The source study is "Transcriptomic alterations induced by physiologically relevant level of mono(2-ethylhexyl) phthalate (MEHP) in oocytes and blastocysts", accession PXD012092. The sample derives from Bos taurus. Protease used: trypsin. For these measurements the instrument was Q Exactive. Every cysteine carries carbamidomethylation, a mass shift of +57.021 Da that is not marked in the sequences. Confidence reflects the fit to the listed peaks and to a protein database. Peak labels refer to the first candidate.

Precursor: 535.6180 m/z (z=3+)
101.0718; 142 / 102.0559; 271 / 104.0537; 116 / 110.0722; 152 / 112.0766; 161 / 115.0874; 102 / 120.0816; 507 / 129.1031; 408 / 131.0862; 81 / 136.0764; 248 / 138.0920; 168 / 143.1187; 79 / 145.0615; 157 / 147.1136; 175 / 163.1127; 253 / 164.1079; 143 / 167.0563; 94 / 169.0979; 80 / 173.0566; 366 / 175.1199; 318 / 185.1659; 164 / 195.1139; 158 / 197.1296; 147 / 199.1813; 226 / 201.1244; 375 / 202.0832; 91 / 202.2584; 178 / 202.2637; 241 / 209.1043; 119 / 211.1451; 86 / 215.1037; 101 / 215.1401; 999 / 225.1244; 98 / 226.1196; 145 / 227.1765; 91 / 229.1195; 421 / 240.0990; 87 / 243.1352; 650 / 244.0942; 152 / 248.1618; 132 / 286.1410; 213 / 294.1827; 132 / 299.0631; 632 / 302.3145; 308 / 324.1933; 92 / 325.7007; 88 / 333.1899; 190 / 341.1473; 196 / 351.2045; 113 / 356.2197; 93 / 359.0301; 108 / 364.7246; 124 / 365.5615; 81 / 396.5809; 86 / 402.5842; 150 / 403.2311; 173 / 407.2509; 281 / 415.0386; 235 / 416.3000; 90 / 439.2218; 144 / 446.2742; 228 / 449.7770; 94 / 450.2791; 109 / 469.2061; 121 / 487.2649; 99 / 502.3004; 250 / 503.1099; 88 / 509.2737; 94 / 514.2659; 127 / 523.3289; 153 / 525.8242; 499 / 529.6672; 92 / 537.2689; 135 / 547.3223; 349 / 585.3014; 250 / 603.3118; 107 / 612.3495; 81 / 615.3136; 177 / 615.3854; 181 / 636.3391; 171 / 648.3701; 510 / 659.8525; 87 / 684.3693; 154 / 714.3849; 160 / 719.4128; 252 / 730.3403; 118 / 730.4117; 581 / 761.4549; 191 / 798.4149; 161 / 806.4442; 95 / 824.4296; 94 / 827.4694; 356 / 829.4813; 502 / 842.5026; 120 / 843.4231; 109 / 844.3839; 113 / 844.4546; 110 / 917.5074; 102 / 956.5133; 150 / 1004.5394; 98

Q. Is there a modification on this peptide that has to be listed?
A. No modifications to list.

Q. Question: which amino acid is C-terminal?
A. R = arginine.

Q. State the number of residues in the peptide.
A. The peptide is 14 residues long.

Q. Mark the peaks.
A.
175.1199 y1 +R
333.1899 y3 +TG
446.2742 y4 +L
547.3223 y5 +T
648.3701 y6 +T
761.4549 y7 +L
1004.5394 y9 +DQ
229.1195 b2 +VE
844.3839 b7
201.1244 a2
101.0718 imm. Q
102.0559 imm. E
120.0816 imm. F

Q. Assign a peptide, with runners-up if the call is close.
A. VEFPQDQLTTLTGR
Probability correct: 99%